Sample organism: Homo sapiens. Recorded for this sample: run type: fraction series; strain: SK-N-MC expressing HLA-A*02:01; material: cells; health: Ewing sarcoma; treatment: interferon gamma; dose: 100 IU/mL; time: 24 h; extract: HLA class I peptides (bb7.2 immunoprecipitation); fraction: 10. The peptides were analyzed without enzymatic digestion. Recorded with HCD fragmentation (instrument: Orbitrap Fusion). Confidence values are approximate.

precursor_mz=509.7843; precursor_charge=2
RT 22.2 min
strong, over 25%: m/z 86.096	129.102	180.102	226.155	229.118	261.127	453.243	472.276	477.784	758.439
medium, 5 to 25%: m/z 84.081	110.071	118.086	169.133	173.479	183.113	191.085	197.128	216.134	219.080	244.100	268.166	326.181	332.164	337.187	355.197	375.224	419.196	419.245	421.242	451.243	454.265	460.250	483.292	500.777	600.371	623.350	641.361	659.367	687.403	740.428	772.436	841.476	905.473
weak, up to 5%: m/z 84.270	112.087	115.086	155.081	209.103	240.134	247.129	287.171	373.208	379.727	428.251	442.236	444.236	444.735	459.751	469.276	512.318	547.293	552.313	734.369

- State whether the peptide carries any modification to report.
  Yes. To be listed: oxidation on M2.

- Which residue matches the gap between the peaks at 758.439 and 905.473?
  The peaks are 147.034 apart, matching methionine (M) with oxidation with residue mass 147.035.

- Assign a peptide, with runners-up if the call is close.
  LM[Oxidation]ASKPKEV [very high]

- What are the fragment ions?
  84.081: immonium K-NH3, 86.096: immonium L/I, 118.086: y1, 191.085: int. M[Oxidation]A-CO, 197.128: b2-CH4SO, 216.134: int. SK, 219.080: int. M[Oxidation]A, 226.155: int. KP, 229.118: y2-H2O, 247.129: y2, 261.127: b2, 268.166: b3-CH4SO, 287.171: int. ASK, 332.164: b3, 355.197: b4-CH4SO, 375.224: y3, 379.727: y7 2+, 419.196: b4, 421.242: y8-CH4SO 2+, 442.236: b8-H2O 2+, 444.236: y8-H2O 2+, 451.243: b8 2+, 453.243: y8 2+, 454.265: y4-H2O, 472.276: y4, 477.784: p-CH4SO 2+, 483.292: b5-CH4SO, 500.777: p-H2O 2+, 547.293: b5, 600.371: y5, 687.403: y6, 740.428: y7-H2O, 758.439: y7, 772.436: b7, 841.476: y8-CH4SO, 905.473: y8

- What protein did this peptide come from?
  RecQ-mediated genome instability protein 1 (RMI1, Q9H9A7), residues 497 to 505.